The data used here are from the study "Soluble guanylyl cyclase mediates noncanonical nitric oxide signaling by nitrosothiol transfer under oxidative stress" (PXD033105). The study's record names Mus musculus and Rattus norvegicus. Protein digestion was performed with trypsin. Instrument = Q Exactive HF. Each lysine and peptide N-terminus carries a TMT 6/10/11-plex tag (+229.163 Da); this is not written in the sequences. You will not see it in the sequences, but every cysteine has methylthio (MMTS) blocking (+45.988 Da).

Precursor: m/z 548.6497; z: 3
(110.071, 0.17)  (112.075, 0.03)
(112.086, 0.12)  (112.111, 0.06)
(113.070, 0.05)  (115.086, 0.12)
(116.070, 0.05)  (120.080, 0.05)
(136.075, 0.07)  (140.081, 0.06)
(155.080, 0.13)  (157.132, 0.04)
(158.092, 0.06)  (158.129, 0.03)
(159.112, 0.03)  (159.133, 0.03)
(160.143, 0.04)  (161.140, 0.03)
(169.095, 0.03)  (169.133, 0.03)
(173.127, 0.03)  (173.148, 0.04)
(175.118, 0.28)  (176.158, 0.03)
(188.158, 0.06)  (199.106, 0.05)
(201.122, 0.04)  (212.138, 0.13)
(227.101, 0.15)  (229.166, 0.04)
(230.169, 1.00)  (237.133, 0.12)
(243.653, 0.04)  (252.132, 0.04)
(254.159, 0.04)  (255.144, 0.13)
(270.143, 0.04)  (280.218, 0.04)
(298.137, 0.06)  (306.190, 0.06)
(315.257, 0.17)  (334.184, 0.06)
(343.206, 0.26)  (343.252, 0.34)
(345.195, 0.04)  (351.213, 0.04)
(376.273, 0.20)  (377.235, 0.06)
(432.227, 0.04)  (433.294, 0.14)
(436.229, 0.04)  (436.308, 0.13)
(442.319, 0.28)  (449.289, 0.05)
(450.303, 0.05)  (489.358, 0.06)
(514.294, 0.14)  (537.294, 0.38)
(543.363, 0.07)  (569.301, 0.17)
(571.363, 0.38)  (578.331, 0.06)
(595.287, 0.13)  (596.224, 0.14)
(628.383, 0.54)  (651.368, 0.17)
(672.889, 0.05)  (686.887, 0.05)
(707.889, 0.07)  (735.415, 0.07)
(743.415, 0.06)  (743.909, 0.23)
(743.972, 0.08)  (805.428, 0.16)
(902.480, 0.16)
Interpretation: LVEGPPPRPEAPR
How sure: confident, 99%
Modifications: only the fixed ones; Calculated monoisotopic mass: 1642.9358 Da; Error: -5.2 ppm; Explained intensity: 62%; Cleavages seen: 8 of 12; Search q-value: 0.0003; Neutral mass: 1642.927 Da; Order not fixed by the main ion series: P5-R8, P9-E10
Interpreted peaks:
y1 175.118
y3 343.206
y5 569.301
y10++ 537.294
b1 343.252
b2 442.319
b3 571.363
b4 628.383
b10++ 651.368
b11++ 686.887
b12++ 735.415
y1-NH3 158.092
y2-H2O 254.159
y2-NH3 255.144
y7-NH3 805.428
y8-NH3 902.480
b9-NH3++ 578.331
a1 315.257
a3 543.363
internal-GP 155.080
internal-AP 169.095
internal-PE-CO 199.106
internal-PE 227.101
internal-GPP 252.132
internal-PEA 298.137
internal-PPR 351.213
imm(R-NH3) 112.086
whole tag 230.169